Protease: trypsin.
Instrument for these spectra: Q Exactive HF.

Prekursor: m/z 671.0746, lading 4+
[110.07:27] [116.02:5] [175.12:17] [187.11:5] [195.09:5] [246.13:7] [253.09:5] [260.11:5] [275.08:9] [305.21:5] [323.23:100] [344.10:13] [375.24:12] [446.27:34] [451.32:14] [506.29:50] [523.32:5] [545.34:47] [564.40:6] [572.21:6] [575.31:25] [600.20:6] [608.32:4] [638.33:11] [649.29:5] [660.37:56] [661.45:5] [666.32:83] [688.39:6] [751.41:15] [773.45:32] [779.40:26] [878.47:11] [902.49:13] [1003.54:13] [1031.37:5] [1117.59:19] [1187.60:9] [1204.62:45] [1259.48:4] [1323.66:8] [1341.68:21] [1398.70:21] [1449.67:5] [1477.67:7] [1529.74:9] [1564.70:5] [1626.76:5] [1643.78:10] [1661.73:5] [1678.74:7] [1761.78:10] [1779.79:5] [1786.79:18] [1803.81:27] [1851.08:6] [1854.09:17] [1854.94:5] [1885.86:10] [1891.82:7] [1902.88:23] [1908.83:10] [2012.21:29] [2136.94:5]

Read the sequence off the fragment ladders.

Precursor m/z 671.0746 at 4+ works out to 2680.269 Da neutral mass.

The y-ion series, read from the C-terminus, with a start of 19.018 (water plus a proton):
y1 175.12: +156.10 = R
y3 375.24: +200.12 = a gap consistent with L/I + S, or T + V
y4 446.27: +71.03 = A
y5 545.34: +99.07 = V
y6 660.37: +115.03 = D
y7 773.45: +113.08 = L/I
y8 902.49: +129.04 = E
y9 1003.54: +101.05 = T
y10 1117.59: +114.05 = N
y11 1204.62: +87.03 = S
y12 1341.68: +137.06 = H
y13 1398.70: +57.02 = G
y14 1529.74: +131.04 = M
y15 1643.78: +114.04 = N
y16 1803.81: +160.03 = C(+57.02)
y17 1902.88: +99.07 = V
Subtract the last y ion from the whole peptide (MH+): 778.40 = unidentified residues

b series, read from the N-terminus, starting from a proton (1.007):
b2 506.29: +505.28 = a gap consistent with N + S, after taking off the terminal +304.21
b3 666.32: +160.03 = C(+57.02)
b4 779.40: +113.08 = L/I
b5 878.47: +99.07 = V
b ion 1477.67: +599.20 = unidentified residues
b ion 1564.70: +87.03 = S
b ion 1678.74: +114.04 = N
b ion 1779.79: +101.05 = T
b ion 1908.83: +129.04 = E
b ion 2136.94: +228.11 = a gap consistent with D + L/I, or E + V, or M + P

Combined: <gap 505.28>C[Carbamidomethyl]LVC[Carbamidomethyl]NMGHSNTELDVA<gap 200.12>R. These steps give only the mass of each gap. Leu and Ile weigh the same, so both are written L.

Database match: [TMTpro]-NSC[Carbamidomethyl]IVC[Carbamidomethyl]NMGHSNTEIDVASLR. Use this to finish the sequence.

505.28 = [TMTpro]-NS (calculated 505.282)
200.12 = SL (calculated 200.116)
Whole peptide: calculated 2680.269 Da, measured 2680.269.

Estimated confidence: 99%
Fragment ions: 175.12 -> y_1 | 375.24 -> y_3 | 446.27 -> y_4 | 545.34 -> y_5 | 660.37 -> y_6 | 773.45 -> y_7 | 902.49 -> y_8 | 1003.54 -> y_9 | 1117.59 -> y_10 | 1204.62 -> y_11 | 1341.68 -> y_12 | 1398.70 -> y_13 | 1529.74 -> y_14 | 1643.78 -> y_15 | 1803.81 -> y_16 | 1902.88 -> y_17 | 506.29 -> b_2 | 666.32 -> b_3 | 779.40 -> b_4 | 878.47 -> b_5 | 1477.67 -> b_10 | 1564.70 -> b_11 | 1678.74 -> b_12 | 1779.79 -> b_13 | 1908.83 -> b_14 | 2136.94 -> b_16 | 1187.60 -> y_11-17 | 1323.66 -> y_12-18 | 1626.76 -> y_15-17 | 1786.79 -> y_16-17 | 1885.86 -> y_17-17 | 649.29 -> b_3-17 | 1661.73 -> b_12-17 | 1761.78 -> b_13-18 | 1891.82 -> b_14-17 | 638.33 -> a_3 | 751.41 -> a_4 | 1449.67 -> a_10 | 195.09 -> internal GH | 260.11 -> internal VC[Carbamidomethyl] | 275.08 -> internal C[Carbamidomethyl]N | 110.07 -> imm H | 305.21 -> intact tag